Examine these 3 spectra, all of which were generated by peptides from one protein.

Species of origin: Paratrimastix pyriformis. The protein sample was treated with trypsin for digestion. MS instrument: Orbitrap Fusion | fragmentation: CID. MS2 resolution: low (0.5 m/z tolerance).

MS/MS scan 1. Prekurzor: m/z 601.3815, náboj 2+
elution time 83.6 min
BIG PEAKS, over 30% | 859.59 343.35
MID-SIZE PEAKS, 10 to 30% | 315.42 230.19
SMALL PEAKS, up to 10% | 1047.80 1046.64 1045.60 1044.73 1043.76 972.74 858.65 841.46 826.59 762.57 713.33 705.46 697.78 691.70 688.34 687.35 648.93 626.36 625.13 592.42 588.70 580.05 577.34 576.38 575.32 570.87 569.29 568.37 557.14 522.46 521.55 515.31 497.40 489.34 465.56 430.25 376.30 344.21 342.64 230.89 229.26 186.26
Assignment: (tmt)-LPGESLK(tmt) [0.99]
What each peak is: a1 = 315.42 | b1 = 343.35 | y1 = 376.30 | y6++ = 430.25 | y2 = 489.34 | y3 = 576.38 | y3 13C = 577.34 | precursor-H2O++ = 592.42 | b4 = 626.36 | y4-H2O = 687.35 | y4-NH3 = 688.34 | y5 = 762.57 | b6 = 826.59 | y6 = 859.59

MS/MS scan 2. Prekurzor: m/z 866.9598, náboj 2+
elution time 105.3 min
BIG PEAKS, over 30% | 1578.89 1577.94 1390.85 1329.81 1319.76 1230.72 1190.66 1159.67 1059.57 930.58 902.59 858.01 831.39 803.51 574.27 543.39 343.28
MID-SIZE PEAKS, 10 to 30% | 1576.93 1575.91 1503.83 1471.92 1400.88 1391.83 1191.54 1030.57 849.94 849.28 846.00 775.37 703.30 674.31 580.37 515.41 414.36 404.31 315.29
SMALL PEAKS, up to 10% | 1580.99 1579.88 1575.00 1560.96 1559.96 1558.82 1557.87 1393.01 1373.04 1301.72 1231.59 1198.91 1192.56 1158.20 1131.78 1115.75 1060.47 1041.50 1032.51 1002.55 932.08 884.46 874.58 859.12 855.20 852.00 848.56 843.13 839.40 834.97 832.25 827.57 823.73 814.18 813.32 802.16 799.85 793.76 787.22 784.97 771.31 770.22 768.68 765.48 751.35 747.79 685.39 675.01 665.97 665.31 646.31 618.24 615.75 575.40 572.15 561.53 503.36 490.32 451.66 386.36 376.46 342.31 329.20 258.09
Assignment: (tmt)-LAEMEVQEAVAASR [0.99]
What each peak is: a1 or y3-H2O = 315.29 | b1 = 343.28 | y4 = 404.31 | b2 = 414.36 | y5 = 503.36 | a3 = 515.41 | b3 = 543.39 | y6 = 574.27 | y6 13C = 575.40 | b4 = 674.31 | y7-H2O = 685.39 | y7 = 703.30 | b5 = 803.51 | y8 = 831.39 | y8 13C = 832.25 | precursor-H2O++ = 858.01 | a6 = 874.58 | b6-H2O = 884.46 | b6 = 902.59 | y9 = 930.58 | b7 = 1030.57 | y10-H2O = 1041.50 | y10 = 1059.57 | y10 13C = 1060.47 | b8 = 1159.67 | y11 = 1190.66 | y11 13C = 1191.54 | b9 = 1230.72 | b9 13C = 1231.59 | y12-H2O or a10 = 1301.72 | y12 = 1319.76 | b10 = 1329.81 | y13 = 1390.85 | y13 13C = 1391.83 | b11 = 1400.88 | b12 = 1471.92 | b13 = 1558.82 | b13 13C = 1559.96

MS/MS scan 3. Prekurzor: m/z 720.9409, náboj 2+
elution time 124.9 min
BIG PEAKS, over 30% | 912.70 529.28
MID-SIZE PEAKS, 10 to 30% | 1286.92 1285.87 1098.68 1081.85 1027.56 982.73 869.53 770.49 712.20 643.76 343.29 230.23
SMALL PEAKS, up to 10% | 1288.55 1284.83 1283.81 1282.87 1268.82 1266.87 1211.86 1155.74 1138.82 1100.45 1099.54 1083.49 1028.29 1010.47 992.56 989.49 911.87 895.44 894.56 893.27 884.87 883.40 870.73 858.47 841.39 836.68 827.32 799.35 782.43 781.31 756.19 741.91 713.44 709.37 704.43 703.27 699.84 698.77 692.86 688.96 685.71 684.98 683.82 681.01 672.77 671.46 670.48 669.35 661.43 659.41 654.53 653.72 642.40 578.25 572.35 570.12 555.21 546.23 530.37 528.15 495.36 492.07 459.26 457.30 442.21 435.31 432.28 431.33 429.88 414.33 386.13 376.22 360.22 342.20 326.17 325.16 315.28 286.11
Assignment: (tmt)-LADLQVLVGQR [0.99]
What each peak is: a1 = 315.28 | b1 = 343.29 | y3 = 360.22 | b2 = 414.33 | y4-NH3 = 442.21 | y4 = 459.26 | b3 = 529.28 | b3 13C = 530.37 | y5 = 572.35 | b4 = 642.40 | y6 = 671.46 | precursor-H2O++ = 712.20 | b5 = 770.49 | y7 = 799.35 | b6 = 869.53 | y8 = 912.70 | b7 = 982.73 | y9 = 1027.56 | b8 = 1081.85 | y10 = 1098.68 | y10 13C = 1099.54 | b9 = 1138.82 | b10 = 1266.87

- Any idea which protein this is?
  Exosome complex exonuclease RRP44 (PAPYR_4419, A0ABQ8ULG3).

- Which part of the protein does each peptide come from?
  LPGESLK (134-140), LADLQVLVGQR (267-277), LAEMEVQEAVAASR (398-411).

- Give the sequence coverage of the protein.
  3% of the sequence (32 out of 1204 residues).